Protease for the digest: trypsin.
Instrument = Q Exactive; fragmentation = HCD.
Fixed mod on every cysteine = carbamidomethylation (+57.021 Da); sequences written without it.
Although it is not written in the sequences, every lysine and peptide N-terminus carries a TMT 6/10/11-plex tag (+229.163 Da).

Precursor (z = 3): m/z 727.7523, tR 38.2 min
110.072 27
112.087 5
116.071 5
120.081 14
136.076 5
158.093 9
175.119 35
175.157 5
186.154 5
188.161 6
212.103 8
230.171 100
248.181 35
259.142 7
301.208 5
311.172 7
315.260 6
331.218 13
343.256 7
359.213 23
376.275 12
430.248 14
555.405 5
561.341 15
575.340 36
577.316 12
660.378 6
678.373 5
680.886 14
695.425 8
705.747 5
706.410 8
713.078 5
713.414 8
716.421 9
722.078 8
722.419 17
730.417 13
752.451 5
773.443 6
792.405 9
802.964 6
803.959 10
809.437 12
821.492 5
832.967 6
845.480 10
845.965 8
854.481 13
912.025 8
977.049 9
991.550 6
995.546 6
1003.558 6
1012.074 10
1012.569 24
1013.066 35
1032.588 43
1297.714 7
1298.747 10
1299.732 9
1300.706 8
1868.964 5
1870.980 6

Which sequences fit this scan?
EAFTNKPNVFTVVTR
Posterior probability: 0.99
Other contenders: none

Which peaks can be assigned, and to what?
mz,ion
175.119,y1
722.419,y6
821.492,y7
1032.588,y9
695.425,y10²⁺
752.451,y11²⁺
802.964,y12²⁺
912.025,y14²⁺
359.213,b1
430.248,b2
577.316,b3
678.373,b4
792.405,b5
575.340,b6²⁺
680.886,b8²⁺
730.417,b9²⁺
803.959,b10²⁺
854.481,b11²⁺
158.093,y1-NH3
259.142,y2-NH3
845.480,b11-H2O²⁺
845.965,b11-NH3²⁺
995.546,b14-NH3²⁺
331.218,a1
722.078,prec-NH3³⁺
212.103,internal PN
311.172,internal PNV
112.087,Imm-R-NH3
120.081,Imm-F
230.171,tag ion

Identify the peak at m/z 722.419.
The peak at m/z 722.419 is y6: the last 6 residues (FTVVTR), charge 1+.

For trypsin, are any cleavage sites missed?
No, none.